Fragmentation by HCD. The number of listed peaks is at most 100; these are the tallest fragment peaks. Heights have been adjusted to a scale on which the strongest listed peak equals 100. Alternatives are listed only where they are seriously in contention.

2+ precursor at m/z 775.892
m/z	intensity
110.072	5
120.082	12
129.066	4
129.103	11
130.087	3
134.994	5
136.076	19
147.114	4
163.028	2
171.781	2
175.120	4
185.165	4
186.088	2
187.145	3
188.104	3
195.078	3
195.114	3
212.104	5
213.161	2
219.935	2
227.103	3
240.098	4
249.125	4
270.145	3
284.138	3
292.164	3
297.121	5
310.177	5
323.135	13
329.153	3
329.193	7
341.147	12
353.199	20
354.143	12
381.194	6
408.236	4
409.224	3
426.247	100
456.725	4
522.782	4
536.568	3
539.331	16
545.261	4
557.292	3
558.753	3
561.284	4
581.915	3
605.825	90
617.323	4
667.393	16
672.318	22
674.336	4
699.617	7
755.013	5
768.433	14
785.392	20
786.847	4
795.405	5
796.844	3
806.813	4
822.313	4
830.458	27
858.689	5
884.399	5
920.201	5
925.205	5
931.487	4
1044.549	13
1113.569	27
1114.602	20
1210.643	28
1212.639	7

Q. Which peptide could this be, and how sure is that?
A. (pyro)-QTQPPWYQLPPGR
Estimated confidence: almost certain, 99%

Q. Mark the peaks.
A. 136.076 -> immonium Y, 175.120 -> y1, 195.078 -> b2-H2O, 195.114 -> int. PP, 284.138 -> int. PW, 323.135 -> b3-H2O, 329.193 -> y3, 341.147 -> b3, 381.194 -> int. PPW, 408.236 -> y4-H2O, 409.224 -> y4-NH3, 426.247 -> y4, 539.331 -> y5, 557.292 -> y9²⁺, 605.825 -> y10²⁺, 667.393 -> y6, 672.318 -> int. PPWYQ, 830.458 -> y7, 884.399 -> b7, 1210.643 -> y10

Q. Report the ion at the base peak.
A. Ion y4 is the peak at m/z 426.247: the last 4 residues (PPGR), charge 1+.